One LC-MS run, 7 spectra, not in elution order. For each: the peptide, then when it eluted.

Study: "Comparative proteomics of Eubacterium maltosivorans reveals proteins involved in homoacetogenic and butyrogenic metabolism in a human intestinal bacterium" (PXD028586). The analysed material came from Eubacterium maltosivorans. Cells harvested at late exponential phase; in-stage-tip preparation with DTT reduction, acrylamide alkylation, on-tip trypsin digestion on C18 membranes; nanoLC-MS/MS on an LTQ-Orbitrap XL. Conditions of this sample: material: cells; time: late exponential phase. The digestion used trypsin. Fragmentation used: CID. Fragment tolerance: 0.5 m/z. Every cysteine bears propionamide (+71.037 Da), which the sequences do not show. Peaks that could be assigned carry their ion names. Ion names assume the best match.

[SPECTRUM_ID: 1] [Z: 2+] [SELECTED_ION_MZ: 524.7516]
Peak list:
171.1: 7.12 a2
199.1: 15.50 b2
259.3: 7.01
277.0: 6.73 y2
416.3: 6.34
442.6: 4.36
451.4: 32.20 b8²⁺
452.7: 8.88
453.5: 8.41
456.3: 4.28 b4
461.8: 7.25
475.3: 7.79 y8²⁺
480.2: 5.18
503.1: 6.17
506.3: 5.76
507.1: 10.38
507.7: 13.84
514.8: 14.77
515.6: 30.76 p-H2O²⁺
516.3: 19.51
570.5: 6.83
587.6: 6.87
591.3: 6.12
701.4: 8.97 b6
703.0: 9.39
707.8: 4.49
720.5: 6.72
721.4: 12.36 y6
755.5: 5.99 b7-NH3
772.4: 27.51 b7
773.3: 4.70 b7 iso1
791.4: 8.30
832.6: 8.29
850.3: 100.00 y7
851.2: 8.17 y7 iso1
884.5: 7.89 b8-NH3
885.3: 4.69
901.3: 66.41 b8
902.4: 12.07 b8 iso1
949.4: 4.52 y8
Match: VVEKMNAEE
Probability: 0.99
Next best: none
Recorded at 10.5 min

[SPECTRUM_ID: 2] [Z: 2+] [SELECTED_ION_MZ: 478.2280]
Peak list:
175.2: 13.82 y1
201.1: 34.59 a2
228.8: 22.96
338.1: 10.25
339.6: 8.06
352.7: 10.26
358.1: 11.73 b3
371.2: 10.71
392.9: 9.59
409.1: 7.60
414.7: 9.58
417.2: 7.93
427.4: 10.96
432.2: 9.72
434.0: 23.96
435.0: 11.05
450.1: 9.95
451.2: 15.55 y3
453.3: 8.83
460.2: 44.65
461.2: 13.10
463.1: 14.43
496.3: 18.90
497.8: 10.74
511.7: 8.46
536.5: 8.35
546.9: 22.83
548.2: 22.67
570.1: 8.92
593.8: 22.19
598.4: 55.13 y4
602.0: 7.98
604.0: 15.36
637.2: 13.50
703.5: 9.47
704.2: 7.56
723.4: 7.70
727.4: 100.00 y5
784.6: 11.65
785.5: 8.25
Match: DIEFFER
Probability: 0.98
Next best: none
Recorded at 84.4 min

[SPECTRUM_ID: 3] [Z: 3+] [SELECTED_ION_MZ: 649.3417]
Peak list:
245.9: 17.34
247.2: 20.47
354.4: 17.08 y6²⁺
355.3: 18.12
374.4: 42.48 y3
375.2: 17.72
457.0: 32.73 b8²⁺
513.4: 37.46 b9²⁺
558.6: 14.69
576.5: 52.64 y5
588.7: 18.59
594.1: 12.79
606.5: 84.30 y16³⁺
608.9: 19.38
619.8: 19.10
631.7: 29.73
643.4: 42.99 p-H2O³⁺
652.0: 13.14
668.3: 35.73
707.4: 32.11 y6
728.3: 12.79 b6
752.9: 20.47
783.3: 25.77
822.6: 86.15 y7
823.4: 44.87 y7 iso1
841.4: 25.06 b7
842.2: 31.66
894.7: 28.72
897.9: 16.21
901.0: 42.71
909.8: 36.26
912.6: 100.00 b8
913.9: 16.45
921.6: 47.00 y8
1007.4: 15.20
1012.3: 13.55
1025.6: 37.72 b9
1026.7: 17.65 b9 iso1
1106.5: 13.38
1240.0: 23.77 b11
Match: ERAEELLALVDMSDRAK
Probability: 0.99
Next best: none
Recorded at 105.3 min

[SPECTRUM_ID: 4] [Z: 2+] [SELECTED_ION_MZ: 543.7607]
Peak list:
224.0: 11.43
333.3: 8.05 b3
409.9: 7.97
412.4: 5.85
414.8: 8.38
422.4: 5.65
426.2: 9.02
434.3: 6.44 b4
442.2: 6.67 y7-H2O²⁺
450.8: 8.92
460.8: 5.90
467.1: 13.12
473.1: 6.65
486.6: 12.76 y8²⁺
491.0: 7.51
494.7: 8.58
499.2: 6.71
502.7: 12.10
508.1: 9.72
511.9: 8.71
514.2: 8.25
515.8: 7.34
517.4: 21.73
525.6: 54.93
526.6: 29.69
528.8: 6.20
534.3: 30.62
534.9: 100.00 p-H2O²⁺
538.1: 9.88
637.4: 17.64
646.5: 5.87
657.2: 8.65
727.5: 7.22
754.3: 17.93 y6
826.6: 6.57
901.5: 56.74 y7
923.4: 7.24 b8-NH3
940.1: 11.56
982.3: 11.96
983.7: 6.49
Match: NAM(ox)TTEYLK
Probability: 0.99
Next best: none
Recorded at 19.8 min

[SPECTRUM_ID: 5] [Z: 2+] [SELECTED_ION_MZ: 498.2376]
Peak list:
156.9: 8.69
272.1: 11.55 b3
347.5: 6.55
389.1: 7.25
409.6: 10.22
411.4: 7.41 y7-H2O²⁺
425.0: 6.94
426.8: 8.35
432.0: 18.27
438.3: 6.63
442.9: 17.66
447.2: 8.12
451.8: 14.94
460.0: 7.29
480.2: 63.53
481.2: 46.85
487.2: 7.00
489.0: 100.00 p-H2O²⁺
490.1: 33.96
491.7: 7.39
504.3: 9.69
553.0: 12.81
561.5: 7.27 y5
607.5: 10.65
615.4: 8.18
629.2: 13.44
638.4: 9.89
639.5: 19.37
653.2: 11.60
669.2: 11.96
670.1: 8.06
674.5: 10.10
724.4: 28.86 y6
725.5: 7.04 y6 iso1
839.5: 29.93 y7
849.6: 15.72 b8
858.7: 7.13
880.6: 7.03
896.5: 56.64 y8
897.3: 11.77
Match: VGDYDEAVK
Probability: 0.99
Next best: none
Recorded at 16.3 min

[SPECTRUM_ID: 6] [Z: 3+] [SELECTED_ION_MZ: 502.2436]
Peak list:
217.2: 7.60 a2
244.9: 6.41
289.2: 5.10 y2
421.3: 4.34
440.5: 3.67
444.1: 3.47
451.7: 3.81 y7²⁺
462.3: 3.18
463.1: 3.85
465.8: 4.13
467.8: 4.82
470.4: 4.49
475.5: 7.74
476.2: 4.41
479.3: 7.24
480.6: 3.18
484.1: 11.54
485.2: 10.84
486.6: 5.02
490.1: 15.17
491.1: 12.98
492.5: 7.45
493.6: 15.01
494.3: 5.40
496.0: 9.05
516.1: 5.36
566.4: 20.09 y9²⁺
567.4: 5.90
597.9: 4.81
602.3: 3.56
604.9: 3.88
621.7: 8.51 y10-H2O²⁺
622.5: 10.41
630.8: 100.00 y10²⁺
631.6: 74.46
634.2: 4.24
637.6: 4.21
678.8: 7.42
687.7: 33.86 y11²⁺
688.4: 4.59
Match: MIETQQNKNENR
Probability: 0.99
Next best: none
Recorded at 6.0 min

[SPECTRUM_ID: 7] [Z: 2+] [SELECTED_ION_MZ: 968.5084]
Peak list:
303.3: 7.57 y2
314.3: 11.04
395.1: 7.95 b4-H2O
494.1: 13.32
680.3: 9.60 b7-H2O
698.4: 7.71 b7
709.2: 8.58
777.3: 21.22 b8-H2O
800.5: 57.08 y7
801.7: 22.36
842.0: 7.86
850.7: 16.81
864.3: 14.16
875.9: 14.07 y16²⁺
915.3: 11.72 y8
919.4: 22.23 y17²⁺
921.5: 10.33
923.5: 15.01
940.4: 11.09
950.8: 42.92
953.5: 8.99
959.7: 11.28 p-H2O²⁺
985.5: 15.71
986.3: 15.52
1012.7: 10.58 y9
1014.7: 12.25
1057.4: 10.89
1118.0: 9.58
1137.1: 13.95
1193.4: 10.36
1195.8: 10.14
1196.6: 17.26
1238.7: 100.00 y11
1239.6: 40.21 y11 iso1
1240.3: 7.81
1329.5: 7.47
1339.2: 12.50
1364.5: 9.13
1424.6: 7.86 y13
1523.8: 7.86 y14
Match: VSPEVSVPEPDPAETVRK
Probability: 0.99
Next best: none
Recorded at 52.7 min